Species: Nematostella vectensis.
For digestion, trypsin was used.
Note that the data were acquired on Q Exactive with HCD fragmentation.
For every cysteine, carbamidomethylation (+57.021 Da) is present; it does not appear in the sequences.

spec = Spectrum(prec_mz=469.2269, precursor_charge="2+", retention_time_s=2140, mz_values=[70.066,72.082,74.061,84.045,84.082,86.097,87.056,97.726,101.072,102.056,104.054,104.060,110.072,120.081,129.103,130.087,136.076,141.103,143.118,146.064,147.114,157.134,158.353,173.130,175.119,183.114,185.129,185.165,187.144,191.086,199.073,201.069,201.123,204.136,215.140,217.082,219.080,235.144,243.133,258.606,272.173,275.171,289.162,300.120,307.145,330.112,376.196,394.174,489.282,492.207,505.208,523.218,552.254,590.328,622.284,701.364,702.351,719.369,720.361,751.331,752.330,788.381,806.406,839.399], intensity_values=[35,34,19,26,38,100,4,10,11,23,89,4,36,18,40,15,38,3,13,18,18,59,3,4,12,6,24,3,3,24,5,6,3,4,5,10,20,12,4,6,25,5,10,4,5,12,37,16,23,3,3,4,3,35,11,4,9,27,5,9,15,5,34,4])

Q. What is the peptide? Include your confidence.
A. MSETLSGGR
Confidence: 0.99
Close rivals: none found

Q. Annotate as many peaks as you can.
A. 74.061 [imm. T], 84.045 [imm. E-H2O], 86.097 [imm. L/I], 102.056 [imm. E], 104.054 [imm. M], 173.130 [int. LS-CO], 175.119 [y1+], 183.114 [int. LS-H2O], 187.144 [int. TL-CO], 191.086 [a2+], 199.073 [int. SE-H2O], 201.069 [b2-H2O+], 201.123 [int. LS], 215.140 [int. TL], 217.082 [int. SE], 219.080 [b2+], 289.162 [y3+], 330.112 [b3-H2O+], 376.196 [y4+], 489.282 [y5+], 590.328 [y6+], 701.364 [y7-H2O+], 702.351 [y7-NH3+], 719.369 [y7+], 806.406 [y8+]